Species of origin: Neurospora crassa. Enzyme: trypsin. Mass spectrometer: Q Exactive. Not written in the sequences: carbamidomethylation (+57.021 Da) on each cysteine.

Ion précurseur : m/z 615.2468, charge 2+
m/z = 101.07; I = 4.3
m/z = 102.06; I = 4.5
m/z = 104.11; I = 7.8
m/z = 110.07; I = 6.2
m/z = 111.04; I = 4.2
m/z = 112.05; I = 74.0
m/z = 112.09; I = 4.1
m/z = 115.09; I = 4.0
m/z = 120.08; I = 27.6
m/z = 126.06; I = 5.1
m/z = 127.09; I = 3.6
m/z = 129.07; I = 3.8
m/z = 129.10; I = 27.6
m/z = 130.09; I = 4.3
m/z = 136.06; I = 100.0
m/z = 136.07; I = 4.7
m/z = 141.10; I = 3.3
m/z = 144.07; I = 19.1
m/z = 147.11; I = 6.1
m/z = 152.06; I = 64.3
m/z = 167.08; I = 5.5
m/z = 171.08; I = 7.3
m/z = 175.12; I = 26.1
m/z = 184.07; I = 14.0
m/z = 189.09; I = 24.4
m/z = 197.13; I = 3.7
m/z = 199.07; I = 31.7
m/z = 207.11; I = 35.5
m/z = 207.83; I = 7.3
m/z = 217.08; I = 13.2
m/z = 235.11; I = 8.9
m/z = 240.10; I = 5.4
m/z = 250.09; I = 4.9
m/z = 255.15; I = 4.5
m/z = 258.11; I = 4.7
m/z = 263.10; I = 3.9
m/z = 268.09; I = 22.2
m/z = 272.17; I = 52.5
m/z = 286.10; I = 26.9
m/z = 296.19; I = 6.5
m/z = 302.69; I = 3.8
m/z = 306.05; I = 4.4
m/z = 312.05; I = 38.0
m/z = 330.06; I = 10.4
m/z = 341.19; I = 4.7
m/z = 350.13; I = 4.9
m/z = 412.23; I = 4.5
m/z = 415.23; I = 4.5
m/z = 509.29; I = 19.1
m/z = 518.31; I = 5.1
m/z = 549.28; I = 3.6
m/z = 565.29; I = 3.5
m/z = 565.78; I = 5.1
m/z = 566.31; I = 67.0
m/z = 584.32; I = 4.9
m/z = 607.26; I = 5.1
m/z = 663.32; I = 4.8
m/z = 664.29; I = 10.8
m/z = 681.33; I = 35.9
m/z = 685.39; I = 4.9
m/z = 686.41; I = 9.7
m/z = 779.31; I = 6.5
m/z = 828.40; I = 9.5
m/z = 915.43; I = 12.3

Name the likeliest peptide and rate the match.
DTSFDGPAS[Phospho]PR 0.99

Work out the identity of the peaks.
112.09 → imm(R-NH3)
120.08 → imm(F)
175.12 → y1
189.09 → a2
199.07 → b2-H2O
217.08 → b2
255.15 → y2-NH3
272.17 → y2
286.10 → b3-H2O
341.19 → y3-H3PO4
350.13 → int. SFD
412.23 → y4-H3PO4
509.29 → y5-H3PO4
566.31 → y6-H3PO4
607.26 → y5
664.29 → y6
681.33 → y7-H3PO4
779.31 → y7
828.40 → y8-H3PO4
915.43 → y9-H3PO4

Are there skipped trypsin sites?
It has none.

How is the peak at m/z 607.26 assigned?
m/z: 607.26 | Ion: y5 | Description: the last 5 residues (PASPR), charge 1+